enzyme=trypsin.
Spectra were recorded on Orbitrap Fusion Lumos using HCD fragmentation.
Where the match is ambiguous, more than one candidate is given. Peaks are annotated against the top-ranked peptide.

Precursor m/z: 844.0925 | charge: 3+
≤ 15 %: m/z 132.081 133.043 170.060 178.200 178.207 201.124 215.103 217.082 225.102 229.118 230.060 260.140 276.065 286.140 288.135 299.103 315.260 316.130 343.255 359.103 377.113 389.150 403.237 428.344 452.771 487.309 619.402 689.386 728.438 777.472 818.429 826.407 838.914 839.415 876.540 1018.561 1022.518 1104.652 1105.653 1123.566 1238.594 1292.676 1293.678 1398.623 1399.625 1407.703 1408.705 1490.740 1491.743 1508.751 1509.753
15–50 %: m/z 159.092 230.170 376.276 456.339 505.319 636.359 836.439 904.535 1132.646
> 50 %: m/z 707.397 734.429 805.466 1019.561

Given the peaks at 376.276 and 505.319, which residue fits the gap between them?
The peaks are 129.043 apart, matching glutamate (E) with residue mass 129.043.

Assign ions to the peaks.
y1 376.276
y2 505.319
y3 636.359
y4 707.397
y5 836.439
y6 1022.518
y7 1123.566
y8 1238.594
y9 1398.623
b1 343.255
b2 456.339
b3 619.402
b4 734.429
b5 805.466
b6 904.535
b7 1019.561
b8 1132.646
b9 1292.676
b10 1407.703
b11 1508.751
y2-18 487.309
y4-18 689.386
y5-18 818.429
b11-18 1490.740
a1 315.260
a2 428.344
a5 777.472
a6 876.540
a8 1104.652
internal DI-28 201.124
internal VD 215.103
internal DT 217.082
internal DI 229.118
internal TW-28 260.140
internal C[Carbamidomethyl]D 276.065
internal DAV 286.140
internal TW 288.135
internal WE 316.130
internal C[Carbamidomethyl]DT-18 359.103
internal C[Carbamidomethyl]DT 377.113
internal DIC[Carbamidomethyl] 389.150
Imm-C(cam) 133.043
Imm-W 159.092
cleaved tag 230.170
a8 13C 1105.653
b9 13C 1293.678
y9 13C 1399.625
b10 13C 1408.705
b11-18 13C 1491.743
b11 13C 1509.753

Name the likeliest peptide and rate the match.
[TMT6plex]-LIYDAVDIC[Carbamidomethyl]DTWEAMEK[TMT6plex] (confidence 0.99)

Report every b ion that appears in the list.
b1, b2, b3, b4, b5, b6, b7, b8, b9, b10 and b11.

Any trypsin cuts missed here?
Zero missed sites.

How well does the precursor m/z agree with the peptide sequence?
That is an error of +0.8 ppm, since the calculated m/z is 844.0918.

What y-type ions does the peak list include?
y1, y2, y3, y4, y5, y6, y7, y8 and y9.